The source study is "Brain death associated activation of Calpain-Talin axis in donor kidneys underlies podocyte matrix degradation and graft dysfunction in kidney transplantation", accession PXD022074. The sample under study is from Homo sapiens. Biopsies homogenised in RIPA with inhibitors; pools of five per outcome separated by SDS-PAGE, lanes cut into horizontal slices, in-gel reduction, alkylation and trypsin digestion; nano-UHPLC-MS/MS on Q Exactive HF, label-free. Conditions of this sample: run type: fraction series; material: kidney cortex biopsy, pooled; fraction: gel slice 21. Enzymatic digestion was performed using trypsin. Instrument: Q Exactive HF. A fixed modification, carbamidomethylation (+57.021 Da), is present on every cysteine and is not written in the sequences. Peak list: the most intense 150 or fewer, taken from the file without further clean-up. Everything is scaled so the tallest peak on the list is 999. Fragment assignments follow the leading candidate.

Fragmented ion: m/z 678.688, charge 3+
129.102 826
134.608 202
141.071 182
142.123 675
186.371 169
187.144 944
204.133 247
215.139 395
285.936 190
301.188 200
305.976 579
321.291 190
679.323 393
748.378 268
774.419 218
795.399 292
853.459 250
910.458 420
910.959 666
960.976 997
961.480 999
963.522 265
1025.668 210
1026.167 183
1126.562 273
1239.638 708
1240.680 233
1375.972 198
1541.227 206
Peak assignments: 204.133 (y2 +GK) | 748.378 (y7) | 963.522 (y9 +SK) | 1126.562 (y10 +Y) | 1239.638 (y11 +L) | 910.458 (y17 2+) | 960.976 (y18 2+ +T) | 215.139 (b2 +IT) | 795.399 (b8) | 129.102 (y1-H2O) | 187.144 (a2) | 301.188 (int. ATK) | 910.959 (y17 2+ iso1) | 961.480 (y18 2+ iso1)
Proposed peptide: ITDSAGHILYSKEDATKGK
Probability: 90%
Formula: C88H144N24O31
Calculated mass: 2033.0429 Da
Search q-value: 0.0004
Source protein: Transmembrane emp24 domain-containing protein 10 (TMED10, P49755)
Position in protein: 76-94
Protein's organism: Homo sapiens
Order not shown by the fragments: D3-I8, S11-K12, E13-K17, G18-K19